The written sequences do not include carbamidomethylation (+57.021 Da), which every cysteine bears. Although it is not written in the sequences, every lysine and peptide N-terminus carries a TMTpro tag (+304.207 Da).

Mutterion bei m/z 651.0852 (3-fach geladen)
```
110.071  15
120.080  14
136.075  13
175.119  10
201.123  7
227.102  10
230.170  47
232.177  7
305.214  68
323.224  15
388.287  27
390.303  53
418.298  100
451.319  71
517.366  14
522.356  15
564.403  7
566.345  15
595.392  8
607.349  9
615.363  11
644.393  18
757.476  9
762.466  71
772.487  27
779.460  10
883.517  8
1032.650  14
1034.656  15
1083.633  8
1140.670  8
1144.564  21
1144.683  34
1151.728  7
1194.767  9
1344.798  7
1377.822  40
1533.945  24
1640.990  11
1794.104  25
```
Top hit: LPELKPVDK
Probability: 99%
Next best: none
Modifications: only the fixed ones
Elemental formula: C72[13C]21H158N14[15N]6O23
Theoretical neutral mass: 1950.2335 Da
Precursor error: +0.1 ppm
Bond coverage: 6 of 8
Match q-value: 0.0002
Protein match: ATP-binding cassette sub-family F member 3 (Abcf3, Q8K268)
Position in protein: 464-472
Measured neutral mass: 1950.234 Da
Order not fixed by the main ion series: P2-E3, P6-V7
Identified fragments:
m/z 451.319: y1
m/z 566.345: y2
m/z 762.466: y4
m/z 1194.767: y5
m/z 1533.945: y8
m/z 418.298: b1
m/z 644.393: b3
m/z 757.476: b4
m/z 595.392: b5++
m/z 390.303: a1
m/z 227.102: int. PE
m/z 772.487: int. PELK
m/z 305.214: cleaved tag

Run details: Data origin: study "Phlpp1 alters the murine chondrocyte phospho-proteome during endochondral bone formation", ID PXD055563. organism=Mus musculus. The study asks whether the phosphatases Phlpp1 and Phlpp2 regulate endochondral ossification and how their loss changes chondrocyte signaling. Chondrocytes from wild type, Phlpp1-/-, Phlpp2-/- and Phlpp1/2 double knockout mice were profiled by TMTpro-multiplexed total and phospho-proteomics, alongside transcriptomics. Sample conditions: material: chondrocytes; extract: total protein (unenriched); fraction: 03. Proteins were digested with trypsin. Mass spectrometer: Orbitrap Fusion Lumos.